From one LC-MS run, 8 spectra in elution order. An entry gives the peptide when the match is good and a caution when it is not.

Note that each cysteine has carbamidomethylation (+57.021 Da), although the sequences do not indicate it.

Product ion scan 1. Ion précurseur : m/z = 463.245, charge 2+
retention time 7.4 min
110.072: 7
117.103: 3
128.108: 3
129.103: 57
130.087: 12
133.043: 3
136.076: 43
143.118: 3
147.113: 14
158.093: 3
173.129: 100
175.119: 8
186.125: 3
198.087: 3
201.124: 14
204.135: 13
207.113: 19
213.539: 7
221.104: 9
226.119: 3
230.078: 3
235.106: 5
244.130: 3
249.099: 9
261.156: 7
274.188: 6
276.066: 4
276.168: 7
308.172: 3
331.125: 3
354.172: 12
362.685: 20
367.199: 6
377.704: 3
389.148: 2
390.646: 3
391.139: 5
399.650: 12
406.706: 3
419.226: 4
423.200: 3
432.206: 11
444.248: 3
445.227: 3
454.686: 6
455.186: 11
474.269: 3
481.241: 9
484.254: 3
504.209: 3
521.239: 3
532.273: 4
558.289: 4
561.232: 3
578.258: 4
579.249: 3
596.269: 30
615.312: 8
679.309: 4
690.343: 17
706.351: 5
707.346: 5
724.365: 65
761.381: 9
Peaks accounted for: y(1) at 147.113, y(2) at 204.135, y(3) at 367.199, y(4) at 481.241, y(5) at 596.269, y(6) at 724.365, y(6)++ at 362.685, y(7)++ at 419.226, b(2) at 201.124, b(4) at 444.248, b(5) at 558.289, y(1)-H2O at 129.103, y(1)-NH3 at 130.087, y(2)-H2O at 186.125, y(5)-H2O at 578.258, y(6)-H2O at 706.351, y(6)-NH3++ at 354.172, a(2) at 173.129, int(DN) at 230.078, int(KD) at 244.130, int(KDNY) at 521.239, Imm-Y at 136.076
Proposed sequence: SIKDNYGK with an M+1 precursor
Assignment confidence: 99%
Next best: none
Calculated mass: 923.4712 Da | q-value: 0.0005 | Species: Danio rerio

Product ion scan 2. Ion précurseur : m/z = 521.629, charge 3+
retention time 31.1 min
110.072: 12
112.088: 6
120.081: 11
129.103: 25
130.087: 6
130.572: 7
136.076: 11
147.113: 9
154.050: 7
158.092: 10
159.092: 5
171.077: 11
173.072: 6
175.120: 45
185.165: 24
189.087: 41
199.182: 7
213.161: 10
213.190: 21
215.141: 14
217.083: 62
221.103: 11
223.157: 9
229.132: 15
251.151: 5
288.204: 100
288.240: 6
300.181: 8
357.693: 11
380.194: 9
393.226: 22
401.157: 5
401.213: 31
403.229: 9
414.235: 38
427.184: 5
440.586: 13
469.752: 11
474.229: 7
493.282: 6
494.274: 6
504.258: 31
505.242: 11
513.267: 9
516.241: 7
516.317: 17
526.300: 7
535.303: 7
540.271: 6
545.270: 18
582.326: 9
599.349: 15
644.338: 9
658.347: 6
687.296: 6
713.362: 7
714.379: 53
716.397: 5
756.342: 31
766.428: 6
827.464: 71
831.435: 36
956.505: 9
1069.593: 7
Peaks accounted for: y(1) at 175.120, y(3) at 401.213, y(4) at 516.241, y(5) at 644.338, y(8) at 956.505, y(9) at 1069.593, y(9)++ at 535.303, y(11)+++ at 440.586, b(3) at 380.194, b(4) at 493.282, b(7)++ at 403.229, y(1)-NH3 at 158.092, y(8)-H2O++ at 469.752, y(9)-H2O++ at 526.300, b(6)-H2O at 716.397, a(2) at 215.141, Imm-H at 110.072, Imm-R-NH3 at 112.088
Proposed sequence: IEHILQAIKDPER with an M+1 precursor
Assignment confidence: 99%
Next best: none
Calculated mass: 1560.8624 Da | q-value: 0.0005 | Species: Danio rerio

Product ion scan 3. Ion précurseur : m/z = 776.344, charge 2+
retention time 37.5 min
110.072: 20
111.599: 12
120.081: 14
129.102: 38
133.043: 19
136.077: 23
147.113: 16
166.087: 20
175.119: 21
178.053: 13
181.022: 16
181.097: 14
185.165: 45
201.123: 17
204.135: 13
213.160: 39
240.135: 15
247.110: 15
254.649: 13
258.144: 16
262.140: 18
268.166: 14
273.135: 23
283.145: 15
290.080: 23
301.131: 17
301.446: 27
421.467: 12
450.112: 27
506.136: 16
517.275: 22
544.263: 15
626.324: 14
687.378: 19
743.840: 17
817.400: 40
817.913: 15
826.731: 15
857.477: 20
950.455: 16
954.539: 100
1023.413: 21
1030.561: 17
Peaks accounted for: y(1) at 175.119, y(5) at 517.275, y(7) at 687.378, y(9) at 857.477, y(10) at 954.539, b(2) at 290.080, b(3) at 450.112, a(1) at 133.043, parent-CH4SO++ at 743.840, int(PGL) at 268.166
Proposed sequence: CECM(+15.99)PGLAVGLDGR with an M+1 precursor
Assignment confidence: 99%
Next best: none
Calculated mass: 1549.6687 Da | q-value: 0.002 | Species: Danio rerio

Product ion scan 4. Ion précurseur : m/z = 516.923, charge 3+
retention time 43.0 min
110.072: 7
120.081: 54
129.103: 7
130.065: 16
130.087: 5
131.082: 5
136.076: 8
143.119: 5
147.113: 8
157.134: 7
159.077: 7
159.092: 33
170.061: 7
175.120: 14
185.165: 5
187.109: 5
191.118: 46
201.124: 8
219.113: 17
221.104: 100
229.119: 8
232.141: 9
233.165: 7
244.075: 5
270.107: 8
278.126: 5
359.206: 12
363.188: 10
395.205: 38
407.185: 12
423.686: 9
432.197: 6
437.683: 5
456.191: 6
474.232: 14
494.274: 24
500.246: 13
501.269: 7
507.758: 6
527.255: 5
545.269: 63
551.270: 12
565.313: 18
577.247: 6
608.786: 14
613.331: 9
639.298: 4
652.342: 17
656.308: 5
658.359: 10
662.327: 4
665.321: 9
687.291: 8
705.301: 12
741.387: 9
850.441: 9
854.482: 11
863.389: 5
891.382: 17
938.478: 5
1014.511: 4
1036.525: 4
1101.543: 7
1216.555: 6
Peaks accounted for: y(1) at 147.113, y(3) at 363.188, y(4) at 500.246, y(5) at 613.331, y(6) at 741.387, y(7) at 854.482, y(8) at 1014.511, y(8)++ at 507.758, y(9) at 1101.543, y(9)++ at 551.270, y(10) at 1216.555, y(10)++ at 608.786, y(11)++ at 665.321, b(2) at 219.113, y(1)-H2O at 129.103, y(1)-NH3 at 130.087, a(2) at 191.118, Imm-H at 110.072, Imm-F at 120.081
Proposed sequence: AFIDSCLQLHSEK with an M+1 precursor
Assignment confidence: 99%
Next best: none
Calculated mass: 1546.7450 Da | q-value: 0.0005 | Species: Danio rerio

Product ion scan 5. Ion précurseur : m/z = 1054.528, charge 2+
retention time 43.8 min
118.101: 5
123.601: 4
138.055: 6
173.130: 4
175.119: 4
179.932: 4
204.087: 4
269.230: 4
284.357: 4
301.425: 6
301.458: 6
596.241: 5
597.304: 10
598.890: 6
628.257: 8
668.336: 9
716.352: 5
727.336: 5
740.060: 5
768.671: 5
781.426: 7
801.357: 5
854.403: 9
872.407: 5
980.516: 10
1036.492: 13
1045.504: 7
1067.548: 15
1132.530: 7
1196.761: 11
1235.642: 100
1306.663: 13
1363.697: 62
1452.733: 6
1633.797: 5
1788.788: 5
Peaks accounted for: y(1) at 175.119, y(5) at 597.304, y(6) at 668.336, y(7) at 781.426, y(10) at 980.516, y(11) at 1067.548, y(13) at 1235.642, y(14) at 1306.663, y(15) at 1363.697, b(10) at 872.407, b(7)-NH3 at 628.257, b(8)-NH3 at 727.336, b(10)-H2O at 854.403, a(2) at 173.130, parent-NH3++ at 1045.504
Proposed sequence: LSSADNGVGAPASGAALAGTYTR with an M+1 precursor
Assignment confidence: 90%
Next best: none
Calculated mass: 2106.0342 Da | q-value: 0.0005 | Species: Danio rerio

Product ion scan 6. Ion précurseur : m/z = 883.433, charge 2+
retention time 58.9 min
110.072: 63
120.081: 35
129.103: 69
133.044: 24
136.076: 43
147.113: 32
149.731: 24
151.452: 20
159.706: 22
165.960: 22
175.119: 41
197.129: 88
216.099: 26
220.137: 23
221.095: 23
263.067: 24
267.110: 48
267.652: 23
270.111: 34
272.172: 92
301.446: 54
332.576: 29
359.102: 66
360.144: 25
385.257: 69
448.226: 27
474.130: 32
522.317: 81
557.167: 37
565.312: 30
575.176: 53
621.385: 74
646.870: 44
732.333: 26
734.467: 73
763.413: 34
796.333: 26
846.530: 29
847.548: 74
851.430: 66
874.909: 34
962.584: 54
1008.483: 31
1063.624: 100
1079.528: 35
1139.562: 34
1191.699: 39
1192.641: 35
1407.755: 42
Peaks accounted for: y(1) at 175.119, y(2) at 272.172, y(3) at 385.257, y(4) at 522.317, y(5) at 621.385, y(6) at 734.467, y(7) at 847.548, y(8) at 962.584, y(9) at 1063.624, y(10) at 1191.699, y(11)++ at 646.870, y(12) at 1407.755, b(3) at 359.102, b(4) at 474.130, b(5) at 575.176, b(5)-H2O at 557.167, parent-CH4SO++ at 851.430, parent-NH3++ at 874.909, Imm-H at 110.072
Proposed sequence: N(-17.03)NM(+15.99)DTQTDIIVHLPR
Assignment confidence: 35%
Next best: NN(-17.03)M(+15.99)DTQTDIIVHLPR, probability 35%
The site of the modification is ambiguous.

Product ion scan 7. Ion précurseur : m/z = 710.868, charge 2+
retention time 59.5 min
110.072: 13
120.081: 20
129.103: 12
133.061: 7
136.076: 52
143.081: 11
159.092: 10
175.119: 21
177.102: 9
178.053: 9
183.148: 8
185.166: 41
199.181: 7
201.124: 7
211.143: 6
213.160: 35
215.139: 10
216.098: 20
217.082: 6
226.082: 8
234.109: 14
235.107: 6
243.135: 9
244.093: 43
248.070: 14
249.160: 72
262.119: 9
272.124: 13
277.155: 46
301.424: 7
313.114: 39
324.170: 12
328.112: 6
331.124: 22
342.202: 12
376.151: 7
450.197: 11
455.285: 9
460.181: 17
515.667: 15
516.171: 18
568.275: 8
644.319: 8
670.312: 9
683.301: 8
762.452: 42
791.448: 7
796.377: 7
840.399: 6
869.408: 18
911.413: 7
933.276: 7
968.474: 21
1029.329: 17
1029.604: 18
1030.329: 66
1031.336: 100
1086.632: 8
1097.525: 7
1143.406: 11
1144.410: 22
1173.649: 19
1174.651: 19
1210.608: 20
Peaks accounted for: y(1) at 175.119, y(6) at 762.452, y(9) at 1029.604, y(10) at 1086.632, b(2) at 248.070, Imm-Y at 136.076
Proposed sequence: SCSGPGLPLYTLR
Assignment confidence: 85%
Next best: none
Calculated mass: 1419.7180 Da | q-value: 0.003 | Species: Danio rerio

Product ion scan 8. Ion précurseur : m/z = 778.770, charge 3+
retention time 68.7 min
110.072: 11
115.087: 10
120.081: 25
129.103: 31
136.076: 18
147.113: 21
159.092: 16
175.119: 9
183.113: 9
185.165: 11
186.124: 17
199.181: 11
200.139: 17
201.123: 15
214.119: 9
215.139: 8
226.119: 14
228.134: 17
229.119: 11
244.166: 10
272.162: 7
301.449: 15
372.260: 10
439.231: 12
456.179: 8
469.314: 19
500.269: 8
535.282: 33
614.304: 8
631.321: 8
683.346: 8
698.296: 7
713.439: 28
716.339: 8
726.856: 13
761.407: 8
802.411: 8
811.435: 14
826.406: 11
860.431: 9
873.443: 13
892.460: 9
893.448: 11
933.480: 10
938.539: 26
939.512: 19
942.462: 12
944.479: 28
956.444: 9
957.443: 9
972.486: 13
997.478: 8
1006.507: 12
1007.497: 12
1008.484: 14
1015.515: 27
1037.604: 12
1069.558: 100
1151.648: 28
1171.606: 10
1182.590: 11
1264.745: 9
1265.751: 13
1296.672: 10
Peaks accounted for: y(1) at 147.113, y(2) at 244.166, y(3) at 372.260, y(8) at 972.486, y(9) at 1069.558, y(9)++ at 535.282, y(11) at 1296.672, b(4) at 469.314, b(6) at 713.439, b(8) at 938.539, b(9) at 1037.604, b(10) at 1151.648, b(11) at 1264.745, y(1)-H2O at 129.103, y(14)-NH3++ at 802.411, int(PQVN) at 439.231, int(PDQDIE) at 698.296, Imm-F at 120.081, b(11) iso1 at 1265.751
Proposed sequence: KLNIPFPQVNIPDQDIEKPK with an M+1 precursor
Assignment confidence: 99%
Next best: none
Calculated mass: 2332.2791 Da | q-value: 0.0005 | Species: Danio rerio

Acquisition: The sample is from Danio rerio. Protease used: trypsin. Fragmentation was carried out by HCD, with Q Exactive HF as the instrument.